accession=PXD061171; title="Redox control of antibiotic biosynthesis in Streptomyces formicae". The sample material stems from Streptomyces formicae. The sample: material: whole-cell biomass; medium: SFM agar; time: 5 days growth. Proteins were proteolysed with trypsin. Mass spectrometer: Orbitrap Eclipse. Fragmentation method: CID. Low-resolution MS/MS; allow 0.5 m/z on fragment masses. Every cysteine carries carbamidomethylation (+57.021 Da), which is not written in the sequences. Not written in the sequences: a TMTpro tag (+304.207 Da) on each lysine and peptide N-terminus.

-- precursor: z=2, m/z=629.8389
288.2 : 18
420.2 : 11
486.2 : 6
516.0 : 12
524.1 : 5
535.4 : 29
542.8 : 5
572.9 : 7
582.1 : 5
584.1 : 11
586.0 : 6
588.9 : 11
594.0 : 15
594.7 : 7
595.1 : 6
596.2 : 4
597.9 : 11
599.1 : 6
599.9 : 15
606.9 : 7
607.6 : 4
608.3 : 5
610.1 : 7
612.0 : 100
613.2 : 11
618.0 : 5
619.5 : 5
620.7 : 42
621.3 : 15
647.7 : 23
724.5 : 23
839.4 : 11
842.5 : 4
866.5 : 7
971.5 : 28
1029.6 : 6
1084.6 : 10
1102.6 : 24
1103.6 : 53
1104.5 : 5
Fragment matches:
y2 288.2
y6 724.5
y7 839.4
b1 420.2
b2 535.4
b5 842.5
b6 971.5
b7 1084.6
y5-NH3 608.3
prec-H2O++ 620.7
Call: DDVHAELR (confident)
Mods: only the fixed ones; Formula: C47[13C]7H88N14[15N]2O18; Error: -0.4 ppm; Share of listed intensity explained: 31%; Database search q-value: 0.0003; Source protein: Monooxygenase (KY5_6676, A0A291QJQ1); Residues: 266-273